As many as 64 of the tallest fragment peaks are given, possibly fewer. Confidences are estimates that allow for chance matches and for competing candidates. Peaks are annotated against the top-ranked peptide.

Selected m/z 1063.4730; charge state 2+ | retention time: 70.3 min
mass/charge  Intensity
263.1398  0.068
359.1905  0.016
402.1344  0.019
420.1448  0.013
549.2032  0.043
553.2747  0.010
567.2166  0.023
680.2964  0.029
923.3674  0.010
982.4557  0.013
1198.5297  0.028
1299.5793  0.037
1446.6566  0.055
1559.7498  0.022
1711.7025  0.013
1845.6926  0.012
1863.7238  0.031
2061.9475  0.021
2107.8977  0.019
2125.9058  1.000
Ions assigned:
359.1905,y3+
553.2747,y5+
982.4557,y9+
1198.5297,y11+
1299.5793,y12+
1446.6566,y13+
1559.7498,y14+
420.1448,b3+
567.2166,b4+
680.2964,b5+
402.1344,b3-H2O+
549.2032,b4-H2O+
Sequence: [+42.0106]-M[+15.9949]ETFLFTSESVNEGHPDK
Confidence in the match: 90%
Chemical formula: C92H136N22O34S
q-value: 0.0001
Neutral mass: 2124.931 Da
Order not shown by the fragments: M1-T3, S8-E9, S10-E13, G14-H15, P16-K18

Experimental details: The digest was prepared with trypsin. Spectra were acquired on TripleTOF 5600.